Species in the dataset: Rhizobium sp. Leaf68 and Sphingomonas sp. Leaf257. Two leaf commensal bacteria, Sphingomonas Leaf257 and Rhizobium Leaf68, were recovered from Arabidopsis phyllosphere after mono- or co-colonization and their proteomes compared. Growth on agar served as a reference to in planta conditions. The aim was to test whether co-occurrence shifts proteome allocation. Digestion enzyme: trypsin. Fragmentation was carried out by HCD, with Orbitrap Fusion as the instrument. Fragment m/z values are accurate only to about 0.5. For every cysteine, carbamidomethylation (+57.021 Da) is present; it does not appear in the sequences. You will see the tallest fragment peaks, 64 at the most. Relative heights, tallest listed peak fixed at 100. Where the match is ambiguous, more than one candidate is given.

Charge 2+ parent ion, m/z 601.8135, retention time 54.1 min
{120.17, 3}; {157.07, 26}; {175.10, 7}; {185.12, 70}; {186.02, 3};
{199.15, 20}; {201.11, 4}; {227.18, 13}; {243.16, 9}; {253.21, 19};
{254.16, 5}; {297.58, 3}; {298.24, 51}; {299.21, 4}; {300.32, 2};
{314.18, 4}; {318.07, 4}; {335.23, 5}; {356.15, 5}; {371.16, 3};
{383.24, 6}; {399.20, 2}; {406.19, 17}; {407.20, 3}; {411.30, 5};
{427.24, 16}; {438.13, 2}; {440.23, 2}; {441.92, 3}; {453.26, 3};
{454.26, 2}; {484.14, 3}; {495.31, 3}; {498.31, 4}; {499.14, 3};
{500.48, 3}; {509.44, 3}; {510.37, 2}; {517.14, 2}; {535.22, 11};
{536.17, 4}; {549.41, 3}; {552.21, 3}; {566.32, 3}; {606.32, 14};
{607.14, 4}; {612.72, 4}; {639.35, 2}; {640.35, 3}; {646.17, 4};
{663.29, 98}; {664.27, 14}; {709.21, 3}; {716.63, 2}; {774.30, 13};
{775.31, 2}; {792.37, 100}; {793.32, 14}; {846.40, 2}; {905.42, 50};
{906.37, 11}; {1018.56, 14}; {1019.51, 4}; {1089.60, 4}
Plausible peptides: {"IALLEGAEACR": 0.99}
PTMs: only the fixed ones; Molecular formula: C50H87N15O17S; Calculated monoisotopic mass: 1201.6125 Da; Precursor mass error: -0.1 ppm; Intensity explained: 76%; Order not shown by the fragments: none
What each peak is:
- y1+, 175.10
- y2+, 335.23
- y3+, 406.19
- y4+, 535.22
- y5+, 606.32
- y6+, 663.29
- y7+, 792.37
- y8+, 905.42
- y8++, 453.26
- y9+, 1018.56
- y10+, 1089.60
- b2+, 185.12
- b3+, 298.24
- b4+, 411.30
- y2-NH3+, 318.07
- y4-H2O+, 517.14
- y6-NH3+, 646.17
- y7-H2O+, 774.30
- a4+, 383.24
- y1-H2O+ or a2+, 157.07
- y3+ 13C, 407.20
- y4+ 13C, 536.17
- y5+ 13C, 607.14
- y6+ 13C, 664.27
- y7+ 13C, 793.32
- y8+ 13C, 906.37
- y9+ 13C, 1019.51